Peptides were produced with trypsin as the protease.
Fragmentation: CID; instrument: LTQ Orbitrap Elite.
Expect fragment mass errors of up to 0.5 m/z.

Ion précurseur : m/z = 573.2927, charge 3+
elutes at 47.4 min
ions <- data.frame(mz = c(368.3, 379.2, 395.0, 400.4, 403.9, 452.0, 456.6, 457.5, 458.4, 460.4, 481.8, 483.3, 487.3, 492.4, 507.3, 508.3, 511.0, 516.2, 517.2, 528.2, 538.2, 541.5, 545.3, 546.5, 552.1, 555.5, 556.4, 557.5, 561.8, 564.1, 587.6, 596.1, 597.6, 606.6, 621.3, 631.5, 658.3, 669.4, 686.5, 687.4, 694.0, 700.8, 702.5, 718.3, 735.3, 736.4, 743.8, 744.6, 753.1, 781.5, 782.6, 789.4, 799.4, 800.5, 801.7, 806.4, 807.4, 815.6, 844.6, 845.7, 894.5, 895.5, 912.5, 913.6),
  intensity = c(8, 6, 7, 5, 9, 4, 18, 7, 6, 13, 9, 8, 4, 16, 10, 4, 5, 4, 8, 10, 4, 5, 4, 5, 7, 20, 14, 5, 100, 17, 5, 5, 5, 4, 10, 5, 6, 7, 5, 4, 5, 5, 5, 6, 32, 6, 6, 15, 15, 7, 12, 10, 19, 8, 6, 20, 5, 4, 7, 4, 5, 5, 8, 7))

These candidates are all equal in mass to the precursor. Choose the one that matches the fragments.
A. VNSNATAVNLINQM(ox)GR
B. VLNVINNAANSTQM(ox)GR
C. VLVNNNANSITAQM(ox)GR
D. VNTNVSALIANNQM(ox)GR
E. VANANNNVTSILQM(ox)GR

The peptide is VNTNVSALIANNQM(ox)GR (D).

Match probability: 0.99
Identified fragments: 368.3 -> y6 2+; 379.2 -> y3; 403.9 -> y7 2+; 460.4 -> y8 2+; 483.3 -> b10-H2O 2+; 492.4 -> b10 2+; 507.3 -> y4; 508.3 -> y4 iso1; 528.2 -> b5; 621.3 -> y5; 718.3 -> y6-NH3; 735.3 -> y6; 736.4 -> y6 iso1; 753.1 -> y14 2+; 789.4 -> y7-NH3; 799.4 -> b8; 800.5 -> b8 iso1; 806.4 -> y7; 807.4 -> y7 iso1; 894.5 -> b9-H2O; 912.5 -> b9